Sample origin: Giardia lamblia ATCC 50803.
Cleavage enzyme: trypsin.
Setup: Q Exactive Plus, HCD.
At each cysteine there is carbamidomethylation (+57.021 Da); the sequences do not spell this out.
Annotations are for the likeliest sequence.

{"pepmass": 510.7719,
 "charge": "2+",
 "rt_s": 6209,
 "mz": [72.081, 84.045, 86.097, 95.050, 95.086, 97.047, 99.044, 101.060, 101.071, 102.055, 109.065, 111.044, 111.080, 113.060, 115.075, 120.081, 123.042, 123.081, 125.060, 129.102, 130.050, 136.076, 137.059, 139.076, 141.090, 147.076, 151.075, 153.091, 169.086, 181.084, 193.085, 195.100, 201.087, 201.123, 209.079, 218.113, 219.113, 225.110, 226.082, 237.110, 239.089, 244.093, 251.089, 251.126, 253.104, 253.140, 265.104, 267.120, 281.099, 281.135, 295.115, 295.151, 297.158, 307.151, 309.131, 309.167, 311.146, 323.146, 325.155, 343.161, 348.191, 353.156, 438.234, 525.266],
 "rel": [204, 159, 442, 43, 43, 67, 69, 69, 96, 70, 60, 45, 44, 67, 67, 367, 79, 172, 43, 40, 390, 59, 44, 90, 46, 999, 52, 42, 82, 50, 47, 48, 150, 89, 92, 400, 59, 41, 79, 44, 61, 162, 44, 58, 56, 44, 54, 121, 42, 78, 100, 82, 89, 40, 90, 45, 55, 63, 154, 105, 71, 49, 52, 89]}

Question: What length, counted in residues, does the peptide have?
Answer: It contains 9 residues.

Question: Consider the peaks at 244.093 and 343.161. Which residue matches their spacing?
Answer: The separation is 99.068, consistent with valine (V) at residue mass 99.068.

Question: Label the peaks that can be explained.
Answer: {"y(1) +Q": 147.08, "y(2) +A": 218.11, "b(2) +EN": 244.09, "b(3) +V": 343.16, "y(1)-NH3": 130.05, "y(2)-NH3": 201.09, "b(2)-H2O": 226.08, "b(3)-H2O": 325.16, "b(4)-H2O": 438.23, "b(5)-H2O": 525.27, "a(1)": 102.06, "int LS": 201.12, "int FA": 219.11, "int SLF": 348.19, "Imm-V": 72.08, "Imm-E-H2O": 84.05, "Imm-L/I": 86.10, "Imm-Q": 101.07, "Imm-F": 120.08}

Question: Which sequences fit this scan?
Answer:
1) ENVLSLFAQ (confidence 0.95)

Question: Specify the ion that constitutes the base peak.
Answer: It is y(1) at m/z 147.076: the last residue (Q), charge 1+.

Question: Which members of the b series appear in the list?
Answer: b2 and b3.